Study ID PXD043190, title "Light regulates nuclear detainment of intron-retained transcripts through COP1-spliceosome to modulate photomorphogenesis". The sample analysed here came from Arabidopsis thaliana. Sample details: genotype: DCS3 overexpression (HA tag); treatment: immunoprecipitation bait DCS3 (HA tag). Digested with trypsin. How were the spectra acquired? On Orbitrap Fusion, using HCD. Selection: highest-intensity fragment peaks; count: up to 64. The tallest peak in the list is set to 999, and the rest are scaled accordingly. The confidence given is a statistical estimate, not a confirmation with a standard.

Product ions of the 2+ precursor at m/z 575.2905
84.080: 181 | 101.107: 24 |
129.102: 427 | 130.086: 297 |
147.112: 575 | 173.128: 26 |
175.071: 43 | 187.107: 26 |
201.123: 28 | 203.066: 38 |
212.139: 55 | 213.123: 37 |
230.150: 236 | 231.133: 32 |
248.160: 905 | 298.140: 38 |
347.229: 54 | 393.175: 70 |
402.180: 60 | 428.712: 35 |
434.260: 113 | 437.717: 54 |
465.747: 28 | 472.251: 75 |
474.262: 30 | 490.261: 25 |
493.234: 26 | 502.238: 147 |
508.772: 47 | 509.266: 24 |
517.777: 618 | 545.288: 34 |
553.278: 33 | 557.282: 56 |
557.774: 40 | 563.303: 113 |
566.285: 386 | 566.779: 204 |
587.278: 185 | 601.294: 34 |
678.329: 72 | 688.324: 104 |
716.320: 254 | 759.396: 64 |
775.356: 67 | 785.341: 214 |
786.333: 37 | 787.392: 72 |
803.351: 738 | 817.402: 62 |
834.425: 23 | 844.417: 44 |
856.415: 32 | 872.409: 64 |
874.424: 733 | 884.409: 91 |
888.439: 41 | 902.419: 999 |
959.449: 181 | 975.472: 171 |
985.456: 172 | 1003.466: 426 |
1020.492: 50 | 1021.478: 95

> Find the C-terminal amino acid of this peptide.
K, lysine.

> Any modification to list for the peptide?
No, none.

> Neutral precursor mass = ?
It comes to 1148.566 Da, via (m/z − 1.00728) × 2.

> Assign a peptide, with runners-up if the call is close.
DSLRDESVTK [confident]

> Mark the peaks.
imm K-NH3: 84.080
imm K: 101.107
y1-H2O: 129.102
y1-NH3: 130.086
y1: 147.112
internal SL-CO: 173.128
a2: 175.071
internal SV: 187.107
internal SL: 201.123
b2: 203.066
y2-H2O: 230.150
y2-NH3: 231.133
y2: 248.160
b3-H2O: 298.140
y3: 347.229
b7-H2O^2: 393.175
b7^2: 402.180
y4: 434.260
y8-NH3^2: 465.747
b4: 472.251
y8^2: 474.262
b9-H2O^2: 493.234
b9^2: 502.238
y9-H2O^2: 508.772
y9-NH3^2: 509.266
y9^2: 517.777
y5-H2O: 545.288
y5: 563.303
prec-H2O^2: 566.285
prec-NH3^2: 566.779
b5: 587.278
y6: 678.329
a6: 688.324
b6: 716.320
a7: 775.356
b7-H2O: 785.341
b7: 803.351
y7-NH3: 817.402
y7: 834.425
a8: 874.424
b8-H2O: 884.409
b8: 902.419
a9: 975.472
b9-H2O: 985.456
b9: 1003.466

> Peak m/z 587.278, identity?
The signal at m/z 587.278 is annotated b5: the first 5 residues (DSLRD), charge 1+.